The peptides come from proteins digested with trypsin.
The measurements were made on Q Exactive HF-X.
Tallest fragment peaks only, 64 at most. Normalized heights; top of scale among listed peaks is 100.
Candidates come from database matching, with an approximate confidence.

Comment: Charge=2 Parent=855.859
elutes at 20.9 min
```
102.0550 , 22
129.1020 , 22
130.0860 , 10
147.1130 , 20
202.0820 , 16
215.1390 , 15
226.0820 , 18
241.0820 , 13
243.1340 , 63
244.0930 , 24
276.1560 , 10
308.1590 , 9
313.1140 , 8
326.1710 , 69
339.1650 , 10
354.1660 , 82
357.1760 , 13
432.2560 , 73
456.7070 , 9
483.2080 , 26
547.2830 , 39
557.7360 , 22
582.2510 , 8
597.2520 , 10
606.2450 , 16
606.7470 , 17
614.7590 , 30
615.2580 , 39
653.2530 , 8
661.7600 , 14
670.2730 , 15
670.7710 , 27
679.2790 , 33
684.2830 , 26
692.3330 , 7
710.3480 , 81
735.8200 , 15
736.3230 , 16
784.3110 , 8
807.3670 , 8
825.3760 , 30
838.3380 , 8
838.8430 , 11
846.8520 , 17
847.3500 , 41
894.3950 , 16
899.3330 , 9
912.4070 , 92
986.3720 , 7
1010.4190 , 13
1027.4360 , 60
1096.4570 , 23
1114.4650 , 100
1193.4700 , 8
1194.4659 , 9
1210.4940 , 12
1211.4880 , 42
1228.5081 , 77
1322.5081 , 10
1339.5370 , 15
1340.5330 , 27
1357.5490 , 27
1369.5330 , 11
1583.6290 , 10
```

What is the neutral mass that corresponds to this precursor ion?
The calculation (m/z − 1.00728) × 2 returns 1709.703 Da.

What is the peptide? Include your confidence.
(pyro)-QEIENSDSDYDREK
Certainty: near certain

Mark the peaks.
147.1130 (y(1)) | 276.1560 (y(2)) | 432.2560 (y(3)) | 547.2830 (y(4)) | 710.3480 (y(5)) | 825.3760 (y(6)) | 912.4070 (y(7)) | 456.7070 (y(7) 2+) | 1027.4360 (y(8)) | 1114.4650 (y(9)) | 557.7360 (y(9) 2+) | 1228.5081 (y(10)) | 614.7590 (y(10) 2+) | 1357.5490 (y(11)) | 679.2790 (y(11) 2+) | 735.8200 (y(12) 2+) | 241.0820 (b(2)) | 354.1660 (b(3)) | 483.2080 (b(4)) | 597.2520 (b(5)) | 684.2830 (b(6)) | 129.1020 (y(1)-H2O) | 130.0860 (y(1)-NH3) | 692.3330 (y(5)-H2O) | 807.3670 (y(6)-H2O) | 894.3950 (y(7)-H2O) | 1096.4570 (y(9)-H2O) | 1210.4940 (y(10)-H2O) | 1211.4880 (y(10)-NH3) | 606.2450 (y(10)-NH3 2+) | 1339.5370 (y(11)-H2O) | 1340.5330 (y(11)-NH3) | 670.2730 (y(11)-H2O 2+) | 670.7710 (y(11)-NH3 2+) | 326.1710 (a(3)) | 846.8520 (precursor-H2O 2+) | 847.3500 (precursor-NH3 2+) | 202.0820 (NS internal) | 215.1390 (EI-CO internal) | 226.0820 (EN-H2O internal) | 243.1340 (EI internal) | 244.0930 (EN internal) | 339.1650 (IEN-H2O internal) | 357.1760 (IEN internal) | 102.0550 (imm(E)) | 606.7470 (y(10)-NH3 2+ M+1) | 615.2580 (y(10) 2+ M+1) | 736.3230 (y(12) 2+ M+1)

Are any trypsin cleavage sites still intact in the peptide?
1 missed: after R12.